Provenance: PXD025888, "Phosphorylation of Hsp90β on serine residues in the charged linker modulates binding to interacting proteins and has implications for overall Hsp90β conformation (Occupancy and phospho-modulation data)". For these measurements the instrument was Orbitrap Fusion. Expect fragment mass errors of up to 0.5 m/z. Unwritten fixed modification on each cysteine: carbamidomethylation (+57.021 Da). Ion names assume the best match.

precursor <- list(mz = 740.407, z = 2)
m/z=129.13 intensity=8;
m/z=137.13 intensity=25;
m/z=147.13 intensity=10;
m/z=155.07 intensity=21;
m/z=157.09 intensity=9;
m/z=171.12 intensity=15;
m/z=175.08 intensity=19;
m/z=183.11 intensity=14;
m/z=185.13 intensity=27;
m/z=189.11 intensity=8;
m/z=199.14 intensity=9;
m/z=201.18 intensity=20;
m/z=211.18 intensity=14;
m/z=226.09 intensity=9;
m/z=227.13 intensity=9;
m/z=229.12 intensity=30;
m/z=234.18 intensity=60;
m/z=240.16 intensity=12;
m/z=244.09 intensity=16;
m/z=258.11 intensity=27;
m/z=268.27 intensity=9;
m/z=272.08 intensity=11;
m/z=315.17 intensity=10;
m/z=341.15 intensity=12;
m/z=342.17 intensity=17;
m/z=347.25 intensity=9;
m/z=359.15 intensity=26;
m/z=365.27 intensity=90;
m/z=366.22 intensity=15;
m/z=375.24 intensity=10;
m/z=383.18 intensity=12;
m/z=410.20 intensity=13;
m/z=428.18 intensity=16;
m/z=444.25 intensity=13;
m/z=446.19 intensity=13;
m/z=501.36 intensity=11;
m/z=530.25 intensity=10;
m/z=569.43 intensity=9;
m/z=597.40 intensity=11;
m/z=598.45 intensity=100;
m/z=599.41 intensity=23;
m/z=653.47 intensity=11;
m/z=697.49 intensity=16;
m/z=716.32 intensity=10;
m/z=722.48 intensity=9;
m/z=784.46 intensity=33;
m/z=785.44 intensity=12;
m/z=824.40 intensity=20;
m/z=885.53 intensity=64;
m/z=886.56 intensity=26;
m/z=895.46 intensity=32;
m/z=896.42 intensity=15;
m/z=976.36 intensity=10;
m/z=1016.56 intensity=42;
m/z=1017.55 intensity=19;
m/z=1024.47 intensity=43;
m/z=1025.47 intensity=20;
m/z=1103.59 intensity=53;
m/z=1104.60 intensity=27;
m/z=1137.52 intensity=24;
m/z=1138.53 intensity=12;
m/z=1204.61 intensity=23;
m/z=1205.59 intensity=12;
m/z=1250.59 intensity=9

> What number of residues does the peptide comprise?
Residues: 14.

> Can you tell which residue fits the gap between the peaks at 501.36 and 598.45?
Subtraction gives 97.09, which matches the residue mass of proline (P) (97.05).

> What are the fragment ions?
{"y(1)+ +K(+8)": 155.07, "y(2)+ +L": 268.27, "y(3)+ +P": 365.27, "y(4)+ +K(+8)": 501.36, "y(5)+ +P": 598.45, "y(6)+ +V": 697.49, "y(7)+ +S": 784.46, "y(8)+ +T": 885.53, "y(9)+ +M": 1016.56, "y(10)+ +S": 1103.59, "y(11)+ +T": 1204.61, "y(12)++ +T": 653.47, "b(2)+ +SS": 175.08, "y(1)-H2O+": 137.13, "y(3)-H2O+": 347.25, "b(2)-H2O+": 157.09, "b(3)-H2O+": 258.11, "b(4)-H2O+": 359.15, "b(5)-H2O+": 446.19, "y(3)+ isotope": 366.22, "y(5)+ isotope": 599.41, "y(7)+ isotope": 785.44, "y(8)+ isotope": 886.56, "y(9)+ isotope": 1017.55, "y(10)+ isotope": 1104.60, "y(11)+ isotope": 1205.59}

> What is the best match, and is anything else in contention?
SSTTSMTSVPK(+8)PLK(+8), 0.99